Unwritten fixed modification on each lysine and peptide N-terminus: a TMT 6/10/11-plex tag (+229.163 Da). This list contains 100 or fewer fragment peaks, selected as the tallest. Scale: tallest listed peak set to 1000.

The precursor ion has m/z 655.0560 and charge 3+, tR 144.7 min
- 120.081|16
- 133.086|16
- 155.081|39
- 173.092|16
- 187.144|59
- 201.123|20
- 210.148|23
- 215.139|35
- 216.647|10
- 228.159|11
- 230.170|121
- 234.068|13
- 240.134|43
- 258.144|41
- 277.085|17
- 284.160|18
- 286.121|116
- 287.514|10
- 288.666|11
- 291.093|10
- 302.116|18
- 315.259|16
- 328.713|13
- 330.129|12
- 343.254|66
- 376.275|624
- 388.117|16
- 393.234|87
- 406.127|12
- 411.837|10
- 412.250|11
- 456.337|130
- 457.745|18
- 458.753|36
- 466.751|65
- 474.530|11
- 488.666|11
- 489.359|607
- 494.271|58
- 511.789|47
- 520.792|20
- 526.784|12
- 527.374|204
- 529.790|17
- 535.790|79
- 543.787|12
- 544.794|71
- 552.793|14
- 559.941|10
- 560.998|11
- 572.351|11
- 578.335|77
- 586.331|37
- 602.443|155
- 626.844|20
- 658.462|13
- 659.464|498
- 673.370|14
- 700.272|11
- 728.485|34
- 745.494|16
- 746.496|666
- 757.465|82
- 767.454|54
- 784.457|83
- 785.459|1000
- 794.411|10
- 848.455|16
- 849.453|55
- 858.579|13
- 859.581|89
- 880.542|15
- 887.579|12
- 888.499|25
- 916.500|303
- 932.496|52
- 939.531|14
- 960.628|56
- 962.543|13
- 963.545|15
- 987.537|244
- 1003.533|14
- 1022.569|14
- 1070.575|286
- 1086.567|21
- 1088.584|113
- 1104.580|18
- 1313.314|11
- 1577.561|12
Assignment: LLAEEM[Oxidation]ATLSGLLK
Reliability: 99%
Monoisotopic mass: 1962.1477 Da; Precursor error: -0.8 ppm; Share of listed intensity explained: 68%; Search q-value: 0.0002; Protein match: LD34147p (Dmel\CG5080, Q7K3E2); Residues: 382-395; Measured neutral mass: 1962.146 Da
Ions assigned: 376.275 [y1+]; 489.359 [y2+]; 602.443 [y3+]; 659.464 [y4+]; 746.496 [y5+]; 859.581 [y6+]; 960.628 [y7+]; 343.254 [b1+]; 456.337 [b2+]; 527.374 [b3+]; 785.459 [b5+]; 932.496 [b6+]; 1003.533 [b7+]; 1104.580 [b8+]; 728.485 [y5-H2O+]; 767.454 [b5-H2O+]; 939.531 [b7-CH4SO+]; 1086.567 [b8-H2O+]; 315.259 [a1+]; 757.465 [a5+]; 155.081 [internal AT-H2O]; 173.092 [internal AT]; 187.144 [internal TL-CO]; 201.123 [internal LS]; 215.139 [internal TL]; 240.134 [internal LSG-H2O]; 258.144 [internal LSG]; 277.085 [internal EM[Oxidation]]; 330.129 [internal AEE]; 388.117 [internal EEM[Oxidation]-H2O]; 406.127 [internal EEM[Oxidation]]; 230.170 [intact tag]

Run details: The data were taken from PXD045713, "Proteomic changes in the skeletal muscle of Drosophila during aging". Species of origin: Drosophila melanogaster. The sample: run type: fraction series; strain: w1118; material: thorax (skeletal muscle), male; mixed conditions: age 1 week and 8 weeks; fraction: 10. Peptides were produced with trypsin as the protease. Instrument: Orbitrap Fusion (fragmentation by HCD).